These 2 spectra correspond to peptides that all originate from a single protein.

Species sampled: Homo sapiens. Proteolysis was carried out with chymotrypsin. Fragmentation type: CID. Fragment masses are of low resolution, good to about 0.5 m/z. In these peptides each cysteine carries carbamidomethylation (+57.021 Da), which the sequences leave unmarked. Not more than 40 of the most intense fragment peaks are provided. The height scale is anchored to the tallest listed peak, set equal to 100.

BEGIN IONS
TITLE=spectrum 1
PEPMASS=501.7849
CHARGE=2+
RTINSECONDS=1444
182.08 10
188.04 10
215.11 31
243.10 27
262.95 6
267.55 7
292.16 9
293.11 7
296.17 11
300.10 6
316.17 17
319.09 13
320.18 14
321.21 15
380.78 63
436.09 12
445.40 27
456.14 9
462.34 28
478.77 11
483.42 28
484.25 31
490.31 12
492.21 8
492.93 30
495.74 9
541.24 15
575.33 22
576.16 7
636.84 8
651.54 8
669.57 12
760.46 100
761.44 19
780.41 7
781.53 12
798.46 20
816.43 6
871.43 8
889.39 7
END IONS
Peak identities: 462.34 (y3); 575.33 (y4); 760.46 (y6); 380.78 (y6++); 889.39 (y7); 445.40 (y7++); 243.10 (b2); 300.10 (b3); 541.24 (b5); 669.57 (b6); 798.46 (b7); 188.04 (y1-NH3); 316.17 (y2-H2O); 871.43 (y7-H2O); 651.54 (b6-H2O); 780.41 (b7-H2O); 781.53 (b7-NH3); 215.11 (a2); 492.93 (precursor-H2O++); 576.16 (y4 M+1); 761.44 (y6 M+1)
Potential peptides:
1. LEGKIKEW - secure, 99%

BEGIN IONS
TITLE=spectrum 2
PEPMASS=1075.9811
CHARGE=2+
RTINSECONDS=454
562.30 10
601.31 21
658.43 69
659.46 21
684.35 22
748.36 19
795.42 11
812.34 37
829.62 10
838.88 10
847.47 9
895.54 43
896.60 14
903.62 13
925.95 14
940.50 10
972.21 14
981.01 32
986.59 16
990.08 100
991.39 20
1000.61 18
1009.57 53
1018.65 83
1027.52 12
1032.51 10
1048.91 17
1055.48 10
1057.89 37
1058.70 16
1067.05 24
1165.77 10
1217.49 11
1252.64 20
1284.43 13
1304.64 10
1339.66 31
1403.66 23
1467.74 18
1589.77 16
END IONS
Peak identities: 562.30 (y6); 748.36 (y8); 847.47 (y9); 991.39 (y11); 1252.64 (y14); 1339.66 (y15); 1467.74 (y16); 903.62 (y20++); 684.35 (b9); 812.34 (b10); 986.59 (b12); 1217.49 (b15); 1304.64 (b16); 1403.66 (b17); 1589.77 (b19); 838.88 (b20++); 925.95 (b22++); 990.08 (b23++); 1018.65 (b24++); 795.42 (b10-NH3); 1055.48 (b13-H2O); 1067.05 (precursor-H2O++)
Potential peptides:
1. GGGSSSGGHKSSSSGSVGESSSKGP - secure, 99%

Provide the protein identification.
Keratin, type I cytoskeletal 10 (KRT10, P13645).

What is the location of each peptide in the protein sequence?
LEGKIKEW (174-181), GGGSSSGGHKSSSSGSVGESSSKGP (558-582).

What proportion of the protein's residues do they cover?
33 of 584 amino acid residues (6%).